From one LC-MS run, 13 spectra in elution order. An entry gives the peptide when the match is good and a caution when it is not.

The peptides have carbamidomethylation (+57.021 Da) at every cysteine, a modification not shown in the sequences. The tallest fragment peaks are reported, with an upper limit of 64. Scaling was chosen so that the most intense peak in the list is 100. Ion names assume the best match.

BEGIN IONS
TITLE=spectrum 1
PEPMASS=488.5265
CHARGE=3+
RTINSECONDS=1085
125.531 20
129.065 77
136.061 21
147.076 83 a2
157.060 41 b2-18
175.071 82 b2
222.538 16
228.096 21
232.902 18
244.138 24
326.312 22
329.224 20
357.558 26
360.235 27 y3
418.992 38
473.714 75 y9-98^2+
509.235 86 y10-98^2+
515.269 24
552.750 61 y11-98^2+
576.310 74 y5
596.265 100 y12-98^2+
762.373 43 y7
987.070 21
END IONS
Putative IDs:
1) SSSSAS(+79.97)DGESEGKR (99%)
Precursor mass error: +0.2 ppm | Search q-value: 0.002 | Organism: Homo sapiens | Neutral mass: 1462.558 Da | Order not fixed by the main ion series: S3-D7, G8-E9, S10-E11, G12-R14

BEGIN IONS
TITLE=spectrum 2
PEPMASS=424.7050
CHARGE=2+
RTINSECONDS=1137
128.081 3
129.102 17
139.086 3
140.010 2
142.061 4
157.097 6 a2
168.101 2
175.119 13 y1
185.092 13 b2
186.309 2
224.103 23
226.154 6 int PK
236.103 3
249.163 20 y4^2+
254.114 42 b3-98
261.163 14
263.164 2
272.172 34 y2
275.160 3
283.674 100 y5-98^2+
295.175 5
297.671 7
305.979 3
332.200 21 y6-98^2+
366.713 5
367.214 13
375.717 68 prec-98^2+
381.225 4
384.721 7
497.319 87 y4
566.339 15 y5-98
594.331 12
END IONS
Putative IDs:
1) SPS(+79.97)PKPR (90%)
Precursor mass error: +0.2 ppm | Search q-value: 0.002 | Organism: Homo sapiens | Neutral mass: 847.395 Da | Order not fixed by the main ion series: S1-P2, P4-K5

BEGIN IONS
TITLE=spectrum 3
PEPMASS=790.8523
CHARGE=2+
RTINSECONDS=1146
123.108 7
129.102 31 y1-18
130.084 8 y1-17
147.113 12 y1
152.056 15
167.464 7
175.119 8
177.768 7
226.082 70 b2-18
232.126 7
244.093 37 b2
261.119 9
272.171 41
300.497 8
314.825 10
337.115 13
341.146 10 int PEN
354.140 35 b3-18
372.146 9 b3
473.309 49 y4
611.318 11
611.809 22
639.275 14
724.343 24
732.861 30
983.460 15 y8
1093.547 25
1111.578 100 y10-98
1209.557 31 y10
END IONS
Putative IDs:
1) ENQPENSQT(+79.97)PTKK (70%)
2) ENQPENS(+79.97)QTPTKK (15%)
3) none of these (15%)
Localization is not certain.
Organism: Homo sapiens | Neutral mass: 1579.690 Da

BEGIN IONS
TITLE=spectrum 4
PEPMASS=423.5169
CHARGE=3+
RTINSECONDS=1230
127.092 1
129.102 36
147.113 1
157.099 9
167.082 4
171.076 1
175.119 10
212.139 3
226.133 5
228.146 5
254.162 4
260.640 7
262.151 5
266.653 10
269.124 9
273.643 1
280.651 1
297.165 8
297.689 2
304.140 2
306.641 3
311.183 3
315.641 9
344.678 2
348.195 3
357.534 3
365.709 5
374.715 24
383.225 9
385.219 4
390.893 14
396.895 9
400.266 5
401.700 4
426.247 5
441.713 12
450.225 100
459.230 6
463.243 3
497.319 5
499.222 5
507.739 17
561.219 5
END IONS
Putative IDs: no peptide assigned
Neutral mass: 1267.529 Da

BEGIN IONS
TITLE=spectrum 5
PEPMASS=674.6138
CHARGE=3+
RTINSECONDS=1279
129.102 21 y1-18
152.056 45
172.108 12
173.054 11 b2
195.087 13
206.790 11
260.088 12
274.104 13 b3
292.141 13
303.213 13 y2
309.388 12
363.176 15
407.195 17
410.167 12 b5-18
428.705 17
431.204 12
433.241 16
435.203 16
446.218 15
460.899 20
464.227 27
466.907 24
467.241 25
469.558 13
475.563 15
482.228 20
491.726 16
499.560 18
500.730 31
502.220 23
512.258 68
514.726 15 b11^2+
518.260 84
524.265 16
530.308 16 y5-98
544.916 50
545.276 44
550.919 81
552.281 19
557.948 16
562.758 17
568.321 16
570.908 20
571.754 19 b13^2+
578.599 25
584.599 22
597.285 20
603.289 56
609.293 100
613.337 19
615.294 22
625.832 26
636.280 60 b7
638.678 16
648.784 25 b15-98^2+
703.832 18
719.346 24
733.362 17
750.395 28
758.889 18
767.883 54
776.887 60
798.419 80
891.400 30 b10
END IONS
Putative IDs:
1) GDTPGHATPGHGGAT(+79.97)SS(+79.97)ARK (20%)
2) GDTPGHATPGHGGAT(+79.97)S(+79.97)SARK (20%)
3) none of these (60%)
Localization is not certain.
Neutral mass: 2020.820 Da

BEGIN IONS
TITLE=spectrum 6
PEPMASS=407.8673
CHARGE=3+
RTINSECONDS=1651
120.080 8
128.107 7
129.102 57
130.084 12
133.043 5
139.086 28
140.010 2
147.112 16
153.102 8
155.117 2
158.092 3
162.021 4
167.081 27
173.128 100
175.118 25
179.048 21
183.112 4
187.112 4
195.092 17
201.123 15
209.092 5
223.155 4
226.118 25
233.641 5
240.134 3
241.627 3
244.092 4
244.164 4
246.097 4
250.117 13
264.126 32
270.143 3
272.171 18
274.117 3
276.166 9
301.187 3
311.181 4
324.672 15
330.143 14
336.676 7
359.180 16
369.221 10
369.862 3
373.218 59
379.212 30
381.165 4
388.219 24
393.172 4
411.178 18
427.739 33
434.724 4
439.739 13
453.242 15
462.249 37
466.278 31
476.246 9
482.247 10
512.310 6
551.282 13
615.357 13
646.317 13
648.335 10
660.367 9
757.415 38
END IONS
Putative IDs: none found
Neutral mass: 1220.580 Da

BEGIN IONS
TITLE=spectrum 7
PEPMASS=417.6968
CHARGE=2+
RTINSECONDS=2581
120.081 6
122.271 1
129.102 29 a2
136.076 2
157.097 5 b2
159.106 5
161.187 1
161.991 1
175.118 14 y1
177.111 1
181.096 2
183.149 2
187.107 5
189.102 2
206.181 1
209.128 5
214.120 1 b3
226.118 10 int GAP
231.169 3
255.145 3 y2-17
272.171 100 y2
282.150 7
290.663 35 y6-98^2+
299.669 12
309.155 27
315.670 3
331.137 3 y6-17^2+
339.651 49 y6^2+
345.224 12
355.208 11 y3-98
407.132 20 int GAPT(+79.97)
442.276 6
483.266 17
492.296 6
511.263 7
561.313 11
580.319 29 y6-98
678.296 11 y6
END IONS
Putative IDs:
1) VGGAPT(+79.97)PR (65%)
2) none of these (35%)
Neutral mass: 833.379 Da

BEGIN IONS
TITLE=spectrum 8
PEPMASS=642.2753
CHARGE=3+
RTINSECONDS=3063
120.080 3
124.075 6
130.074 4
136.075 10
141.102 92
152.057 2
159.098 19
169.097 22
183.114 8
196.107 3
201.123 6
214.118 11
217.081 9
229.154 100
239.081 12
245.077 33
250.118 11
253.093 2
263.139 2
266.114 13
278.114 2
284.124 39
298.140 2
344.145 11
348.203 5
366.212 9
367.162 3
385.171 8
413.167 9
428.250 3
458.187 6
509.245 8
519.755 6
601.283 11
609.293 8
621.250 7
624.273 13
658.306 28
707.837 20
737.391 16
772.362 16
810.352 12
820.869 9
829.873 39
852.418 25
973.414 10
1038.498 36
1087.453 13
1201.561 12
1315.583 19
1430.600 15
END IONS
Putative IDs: not identified
Neutral mass: 1923.804 Da

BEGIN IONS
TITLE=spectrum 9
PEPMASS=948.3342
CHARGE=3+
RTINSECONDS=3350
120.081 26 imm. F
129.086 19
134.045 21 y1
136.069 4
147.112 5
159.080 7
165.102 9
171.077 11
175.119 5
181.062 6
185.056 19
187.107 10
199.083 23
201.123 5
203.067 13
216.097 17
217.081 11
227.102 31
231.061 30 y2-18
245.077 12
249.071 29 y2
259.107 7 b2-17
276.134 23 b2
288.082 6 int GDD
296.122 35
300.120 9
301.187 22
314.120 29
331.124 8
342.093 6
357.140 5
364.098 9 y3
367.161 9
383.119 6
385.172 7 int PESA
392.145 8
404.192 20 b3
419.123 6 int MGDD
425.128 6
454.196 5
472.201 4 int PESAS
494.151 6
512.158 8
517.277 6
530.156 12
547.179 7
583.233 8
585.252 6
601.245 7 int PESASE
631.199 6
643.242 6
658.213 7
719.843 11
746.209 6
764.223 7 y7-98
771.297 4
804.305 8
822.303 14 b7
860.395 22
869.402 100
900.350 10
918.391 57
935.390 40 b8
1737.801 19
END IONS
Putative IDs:
1) FQQMGDDLPESASESTEES(+79.97)DSEDDD (35%)
2) FQQMGDDLPESASESTEESDS(+79.97)EDDD (20%)
3) FQQMGDDLPESASES(+79.97)TEESDSEDDD (10%)
4) FQQMGDDLPESAS(+79.97)ESTEESDSEDDD (10%)
5) none of these (25%)
Localization is not certain.
Neutral mass: 2841.981 Da

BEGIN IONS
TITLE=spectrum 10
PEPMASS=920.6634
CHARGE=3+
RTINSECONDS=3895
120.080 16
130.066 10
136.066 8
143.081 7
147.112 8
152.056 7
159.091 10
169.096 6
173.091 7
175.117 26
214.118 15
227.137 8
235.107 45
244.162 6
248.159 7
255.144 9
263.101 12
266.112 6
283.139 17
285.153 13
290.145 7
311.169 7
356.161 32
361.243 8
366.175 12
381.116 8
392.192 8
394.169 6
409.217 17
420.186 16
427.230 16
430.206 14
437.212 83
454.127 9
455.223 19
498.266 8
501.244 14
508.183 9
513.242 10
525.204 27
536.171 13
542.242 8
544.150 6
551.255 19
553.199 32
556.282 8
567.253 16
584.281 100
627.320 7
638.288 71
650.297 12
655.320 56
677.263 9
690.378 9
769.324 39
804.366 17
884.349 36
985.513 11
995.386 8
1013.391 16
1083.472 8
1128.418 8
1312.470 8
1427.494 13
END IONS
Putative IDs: unidentified
Neutral mass: 2758.968 Da

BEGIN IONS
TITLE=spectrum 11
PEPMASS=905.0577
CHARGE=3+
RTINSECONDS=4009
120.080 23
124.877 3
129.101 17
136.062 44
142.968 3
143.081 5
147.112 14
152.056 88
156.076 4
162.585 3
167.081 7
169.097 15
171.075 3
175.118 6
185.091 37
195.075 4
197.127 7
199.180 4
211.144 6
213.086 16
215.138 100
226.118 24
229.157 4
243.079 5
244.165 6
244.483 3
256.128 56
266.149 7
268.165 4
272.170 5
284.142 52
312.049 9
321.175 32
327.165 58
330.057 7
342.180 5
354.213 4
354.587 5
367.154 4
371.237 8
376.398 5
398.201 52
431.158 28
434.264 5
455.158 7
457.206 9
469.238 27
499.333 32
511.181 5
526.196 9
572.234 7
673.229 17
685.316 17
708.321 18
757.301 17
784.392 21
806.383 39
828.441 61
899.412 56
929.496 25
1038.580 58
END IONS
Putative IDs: no reliable match
Neutral mass: 2712.151 Da

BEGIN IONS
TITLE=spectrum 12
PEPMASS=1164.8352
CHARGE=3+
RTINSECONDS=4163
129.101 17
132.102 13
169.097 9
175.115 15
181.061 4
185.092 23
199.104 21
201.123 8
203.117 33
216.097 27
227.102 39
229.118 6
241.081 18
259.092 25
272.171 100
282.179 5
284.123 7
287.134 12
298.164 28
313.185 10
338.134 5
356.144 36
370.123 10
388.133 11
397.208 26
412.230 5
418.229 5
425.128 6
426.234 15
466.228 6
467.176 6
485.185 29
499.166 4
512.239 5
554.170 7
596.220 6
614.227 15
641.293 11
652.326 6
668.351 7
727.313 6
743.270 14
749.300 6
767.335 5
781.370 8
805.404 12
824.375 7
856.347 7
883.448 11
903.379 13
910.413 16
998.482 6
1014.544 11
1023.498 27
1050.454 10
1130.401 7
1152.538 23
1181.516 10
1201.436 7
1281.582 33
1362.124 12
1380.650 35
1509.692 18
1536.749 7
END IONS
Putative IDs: unknown
Neutral mass: 3491.484 Da

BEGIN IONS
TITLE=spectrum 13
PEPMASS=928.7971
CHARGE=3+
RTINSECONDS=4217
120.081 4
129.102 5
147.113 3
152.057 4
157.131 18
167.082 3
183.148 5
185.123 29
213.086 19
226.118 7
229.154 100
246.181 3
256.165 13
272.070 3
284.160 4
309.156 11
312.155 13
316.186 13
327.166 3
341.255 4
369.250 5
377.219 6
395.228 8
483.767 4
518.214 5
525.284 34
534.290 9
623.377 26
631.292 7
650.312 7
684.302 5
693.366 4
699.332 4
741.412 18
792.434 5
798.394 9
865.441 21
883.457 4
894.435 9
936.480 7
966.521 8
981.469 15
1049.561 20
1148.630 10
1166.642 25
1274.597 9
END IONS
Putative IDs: no peptide assigned
Neutral mass: 2783.369 Da

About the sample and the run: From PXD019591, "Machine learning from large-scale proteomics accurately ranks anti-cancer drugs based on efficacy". Species: Homo sapiens. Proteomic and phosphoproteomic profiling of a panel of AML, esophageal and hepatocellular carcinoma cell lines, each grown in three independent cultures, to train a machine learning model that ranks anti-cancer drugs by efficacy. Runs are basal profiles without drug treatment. Recorded for this sample: material: cancer cell line. The proteins had been digested by trypsin. Data acquired on Q Exactive Plus.